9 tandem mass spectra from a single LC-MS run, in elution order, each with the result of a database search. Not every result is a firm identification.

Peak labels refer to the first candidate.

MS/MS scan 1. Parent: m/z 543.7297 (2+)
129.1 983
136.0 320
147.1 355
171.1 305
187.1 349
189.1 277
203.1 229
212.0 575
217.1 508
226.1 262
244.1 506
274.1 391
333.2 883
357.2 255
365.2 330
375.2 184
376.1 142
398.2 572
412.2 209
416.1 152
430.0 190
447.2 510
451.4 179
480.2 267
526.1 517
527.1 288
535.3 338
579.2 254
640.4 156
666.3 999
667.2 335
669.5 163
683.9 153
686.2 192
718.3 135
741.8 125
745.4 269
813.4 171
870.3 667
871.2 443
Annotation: 666.3 (y6), 870.3 (y8), 217.1 (b2), 871.2 (y8 iso1), 274.1 (b3), 667.2 (y6 iso1), 365.2 (y3), 189.1 (a2), 480.2 (y4), 579.2 (y5), 813.4 (y7)
Possible identities:
1. TDGFSVDSCR	99%

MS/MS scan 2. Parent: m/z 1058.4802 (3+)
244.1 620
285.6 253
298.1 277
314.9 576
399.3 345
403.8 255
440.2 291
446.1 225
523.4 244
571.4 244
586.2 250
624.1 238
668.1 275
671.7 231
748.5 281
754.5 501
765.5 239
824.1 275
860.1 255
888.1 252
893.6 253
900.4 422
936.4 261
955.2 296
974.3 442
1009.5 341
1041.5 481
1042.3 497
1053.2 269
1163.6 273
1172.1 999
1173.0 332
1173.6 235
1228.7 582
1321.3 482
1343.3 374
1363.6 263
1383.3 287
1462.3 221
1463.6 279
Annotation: 1172.1 (y22++), 244.1 (b2), 314.9 (b3), 1009.5 (y19++), 298.1 (b3-NH3), 1163.6 (y10), 1363.6 (y12), 446.1 (b4)
Possible identities:
1. NEAMAANEPEVNVAAAEVEADDDNEGDKKK	90%

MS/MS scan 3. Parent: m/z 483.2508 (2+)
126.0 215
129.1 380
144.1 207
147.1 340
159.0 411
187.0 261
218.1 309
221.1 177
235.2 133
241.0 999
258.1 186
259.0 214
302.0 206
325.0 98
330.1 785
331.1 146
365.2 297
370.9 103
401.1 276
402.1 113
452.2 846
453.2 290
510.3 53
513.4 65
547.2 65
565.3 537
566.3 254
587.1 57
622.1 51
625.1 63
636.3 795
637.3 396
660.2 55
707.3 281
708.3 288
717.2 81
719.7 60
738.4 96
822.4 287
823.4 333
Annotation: 241.0 (b2-H2O), 452.2 (y4), 636.3 (y6), 330.1 (b3), 565.3 (y5), 637.3 (y6 iso1), 129.1 (y1-H2O), 147.1 (y1), 218.1 (y2), 365.2 (y3), 453.2 (y4 iso1), 822.4 (y8), 707.3 (y7), 401.1 (b4), 566.3 (y5 iso1), 259.0 (b2), 144.1 (b1), 302.0 (a3), 547.2 (y5-H2O)
Possible identities:
1. [Acetyl]-TDAAISFAK	99%

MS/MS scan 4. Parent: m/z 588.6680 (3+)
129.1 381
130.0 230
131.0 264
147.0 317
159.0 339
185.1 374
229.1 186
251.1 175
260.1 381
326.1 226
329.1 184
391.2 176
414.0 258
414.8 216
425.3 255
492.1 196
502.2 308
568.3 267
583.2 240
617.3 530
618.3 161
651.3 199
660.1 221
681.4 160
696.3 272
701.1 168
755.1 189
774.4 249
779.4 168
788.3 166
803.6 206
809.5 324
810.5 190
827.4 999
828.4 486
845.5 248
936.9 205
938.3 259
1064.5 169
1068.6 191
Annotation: 827.4 (y7), 617.3 (y5), 828.4 (y7 iso1), 129.1 (y1-H2O), 260.1 (y2), 159.0 (b2), 809.5 (b15++), 147.0 (y1), 502.2 (y4), 696.3 (b7), 131.0 (a2), 583.2 (b6), 660.1 (y11++), 803.6 (y14++), 651.3 (y11-NH3++ or y11-H2O++), 1068.6 (y9), 618.3 (y5 iso1)
Possible identities:
1. ASSSLHILQPLDIELK	99%

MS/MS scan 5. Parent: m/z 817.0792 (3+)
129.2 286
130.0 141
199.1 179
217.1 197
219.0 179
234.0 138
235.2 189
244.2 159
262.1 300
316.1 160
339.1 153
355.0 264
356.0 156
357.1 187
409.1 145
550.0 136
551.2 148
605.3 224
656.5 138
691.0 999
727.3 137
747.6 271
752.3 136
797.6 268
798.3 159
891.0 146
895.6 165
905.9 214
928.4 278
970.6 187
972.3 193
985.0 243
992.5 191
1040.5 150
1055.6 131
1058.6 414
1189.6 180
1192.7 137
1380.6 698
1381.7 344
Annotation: 691.0 (y12++), 1380.6 (y12), 1058.6 (y18++), 1381.7 (y12 iso1), 129.2 (y1-H2O), 928.4 (y16++ or a8), 747.6 (y13++), 985.0 (y17++), 217.1 (b2-H2O), 235.2 (b2), 316.1 (b3-H2O), 798.3 (y7-NH3 or y14++), 1040.5 (y9)
Possible identities:
1. FSVFNFLTIPENPKPHESSMK	90%

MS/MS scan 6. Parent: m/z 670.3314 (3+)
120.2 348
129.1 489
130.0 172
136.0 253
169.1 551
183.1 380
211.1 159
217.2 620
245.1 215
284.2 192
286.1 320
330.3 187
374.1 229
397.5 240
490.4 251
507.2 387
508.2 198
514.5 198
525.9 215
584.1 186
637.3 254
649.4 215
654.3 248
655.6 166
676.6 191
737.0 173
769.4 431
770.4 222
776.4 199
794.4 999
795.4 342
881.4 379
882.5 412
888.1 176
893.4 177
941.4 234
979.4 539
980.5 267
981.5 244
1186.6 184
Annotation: 794.4 (y7), 217.2 (a2), 129.1 (y1-H2O), 120.2 (imm. F), 795.4 (y7 iso1), 941.4 (y8), 245.1 (b2), 776.4 (y7-H2O), 284.2 (y2), 1186.6 (y10)
Possible identities:
1. LMATMFQNMFPSINVHK	90%

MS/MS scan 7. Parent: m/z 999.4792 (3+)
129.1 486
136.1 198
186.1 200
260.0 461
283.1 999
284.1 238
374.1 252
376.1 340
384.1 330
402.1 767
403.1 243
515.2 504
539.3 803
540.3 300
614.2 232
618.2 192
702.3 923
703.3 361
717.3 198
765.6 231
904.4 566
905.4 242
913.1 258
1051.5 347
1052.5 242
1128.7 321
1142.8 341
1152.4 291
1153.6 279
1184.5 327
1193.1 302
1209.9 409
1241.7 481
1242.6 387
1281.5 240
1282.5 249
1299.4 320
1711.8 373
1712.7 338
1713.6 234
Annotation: 702.3 (y6), 539.3 (y5), 402.1 (b5), 904.4 (y8), 515.2 (b6), 1241.7 (y22++), 260.0 (b3), 1711.8 (y15), 703.3 (y6 iso1), 1051.5 (y9), 1712.7 (y15 iso1), 384.1 (b5-H2O), 540.3 (y5 iso1), 1152.4 (y10), 913.1 (y25+++), 374.1 (a5), 403.1 (b5 iso1), 1052.5 (y9 iso1), 905.4 (y8 iso1), 1281.5 (y11), 614.2 (b7 or y16+++), 136.1 (imm. Y)
Possible identities:
1. SGDAAIVEM[Oxidation]IPGKPMCVETFSDYPPLGR	75%
2. SGDAAIVEMIPGKPM[Oxidation]CVETFSDYPPLGR	15%
Same sequence; the site is what is uncertain.

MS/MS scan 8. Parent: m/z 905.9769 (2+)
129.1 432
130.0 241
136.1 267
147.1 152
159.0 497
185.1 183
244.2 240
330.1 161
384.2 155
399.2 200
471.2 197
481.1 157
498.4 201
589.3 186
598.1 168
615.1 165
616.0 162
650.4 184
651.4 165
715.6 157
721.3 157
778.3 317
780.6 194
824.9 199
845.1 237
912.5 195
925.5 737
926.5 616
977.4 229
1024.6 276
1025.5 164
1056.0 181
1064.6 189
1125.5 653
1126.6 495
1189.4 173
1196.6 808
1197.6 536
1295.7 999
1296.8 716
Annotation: 1295.7 (y13), 1196.6 (y12), 925.5 (y9), 1296.8 (y13 iso1), 1125.5 (y11), 1197.6 (y12 iso1), 159.0 (b2), 1126.6 (y11 iso1), 778.3 (y8), 1024.6 (y10), 399.2 (b5-H2O), 650.4 (y6), 1025.5 (y10 iso1), 721.3 (y7)
Possible identities:
1. SANSGVVATVFGATGFLGR	99%

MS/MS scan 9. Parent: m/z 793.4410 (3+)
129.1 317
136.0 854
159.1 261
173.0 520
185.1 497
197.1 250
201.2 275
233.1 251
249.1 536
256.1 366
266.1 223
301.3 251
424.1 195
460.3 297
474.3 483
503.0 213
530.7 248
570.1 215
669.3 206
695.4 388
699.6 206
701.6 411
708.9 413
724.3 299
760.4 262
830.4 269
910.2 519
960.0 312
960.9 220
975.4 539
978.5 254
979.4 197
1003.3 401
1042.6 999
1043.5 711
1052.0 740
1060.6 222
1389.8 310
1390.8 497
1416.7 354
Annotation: 1042.6 (y10), 136.0 (imm. Y), 1052.0 (y20++), 1043.5 (y10 iso1), 249.1 (a2), 910.2 (y17++), 701.6 (y20+++), 1003.3 (y19++), 695.4 (y13++), 960.0 (y18++), 1389.8 (y13), 266.1 (y4++), 669.3 (y19+++ or b12++)
Possible identities:
1. YLPSVTSQLPHLPSVAASLLER	90%

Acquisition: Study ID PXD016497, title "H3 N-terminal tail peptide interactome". Organism: Xenopus laevis. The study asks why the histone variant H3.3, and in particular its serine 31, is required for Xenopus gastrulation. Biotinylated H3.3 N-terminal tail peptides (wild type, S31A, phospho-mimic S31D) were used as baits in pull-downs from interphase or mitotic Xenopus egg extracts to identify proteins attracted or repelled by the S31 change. Sample conditions: material: egg extract; extract: biotinylated H3.3 N-terminal tail peptide pull-down, streptavidin beads. The sample was digested using trypsin. Precursors were fragmented using HCD; instrument: Orbitrap Fusion. The fragment scans are low resolution (about ±0.5 m/z).